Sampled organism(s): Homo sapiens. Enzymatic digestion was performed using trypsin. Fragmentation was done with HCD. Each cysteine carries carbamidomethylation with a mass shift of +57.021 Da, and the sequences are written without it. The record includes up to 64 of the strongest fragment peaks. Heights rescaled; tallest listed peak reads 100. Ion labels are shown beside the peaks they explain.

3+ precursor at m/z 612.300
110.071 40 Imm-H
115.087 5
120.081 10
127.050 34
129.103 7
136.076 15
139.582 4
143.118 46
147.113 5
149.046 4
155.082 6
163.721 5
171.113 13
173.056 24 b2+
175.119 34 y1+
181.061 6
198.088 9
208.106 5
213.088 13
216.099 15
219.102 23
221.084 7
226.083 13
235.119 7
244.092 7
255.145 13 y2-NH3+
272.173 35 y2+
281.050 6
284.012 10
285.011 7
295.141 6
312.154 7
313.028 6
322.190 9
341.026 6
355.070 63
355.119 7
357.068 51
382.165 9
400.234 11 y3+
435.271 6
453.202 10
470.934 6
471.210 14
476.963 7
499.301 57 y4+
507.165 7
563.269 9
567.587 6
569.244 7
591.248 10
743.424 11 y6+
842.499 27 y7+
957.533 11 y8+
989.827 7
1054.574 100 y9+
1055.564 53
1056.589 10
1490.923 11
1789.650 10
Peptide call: GDQEN[+0.9840]VHPDVMLVQPR
Assignment confidence: 45%
Alternative assignments: GDQENVHPDVMLVQPR with an M+1 precursor, 25%; GDQ[+0.9840]ENVHPDVMLVQPR, 25%
Source protein: Importin subunit beta-1 (KPNB1, Q14974)
Protein positions: 778-793
Measured neutral mass: 1833.878 Da